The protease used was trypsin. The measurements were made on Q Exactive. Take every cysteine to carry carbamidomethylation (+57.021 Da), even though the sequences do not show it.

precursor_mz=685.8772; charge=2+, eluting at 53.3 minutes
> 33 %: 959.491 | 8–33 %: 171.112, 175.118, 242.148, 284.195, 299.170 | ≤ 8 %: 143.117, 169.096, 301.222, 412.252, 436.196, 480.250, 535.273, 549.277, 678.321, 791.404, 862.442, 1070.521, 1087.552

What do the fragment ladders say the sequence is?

The precursor has m/z 685.8772 and charge 2+, which gives a neutral mass of 1369.740 Da.

The y ions, taken from the C-terminus, build up from water plus a proton (19.018):
y1 175.118: +156.100 = R
y3 436.196: +261.078 = a mass that would fit C(+57.02) + T, or M(+15.99) + N
y4 549.277: +113.081 = L/I
y5 678.321: +129.044 = E
y6 791.404: +113.083 = L/I
y7 862.442: +71.038 = A
y8 959.491: +97.049 = P
y9 1087.552: +128.061 = Q
The whole peptide (MH+) lies 283.20 above the last y ion, matching an unresolved gap

Series: b; read from: N-terminus; start: a proton (1.007):
b2 171.112: +170.105 = a mass that would fit A + V, or G + L/I
b3 284.195: +113.083 = L/I
b4 412.252: +128.057 = Q

The steps fix (170.105 Da)LQPALEL(261.078 Da)R, where a mass stands for residues that they leave open. Mass does not tell L from I, so L stands for either.

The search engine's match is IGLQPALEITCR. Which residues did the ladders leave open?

170.105: IG, 170.106 by calculation
261.078: TC(cam), 261.078 by calculation
The peptide's calculated mass is 1369.739 Da.

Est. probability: 0.99
Fragment matches:
143.117: a2
169.096: int(PA)
171.112: b2
175.118: y1
242.148: int(LQ)
284.195: b3
299.170: int(GLQ)
412.252: b4
436.196: y3
480.250: y8++
535.273: y9-H2O++
549.277: y4
678.321: y5
791.404: y6
862.442: y7
959.491: y8
1070.521: y9-NH3
1087.552: y9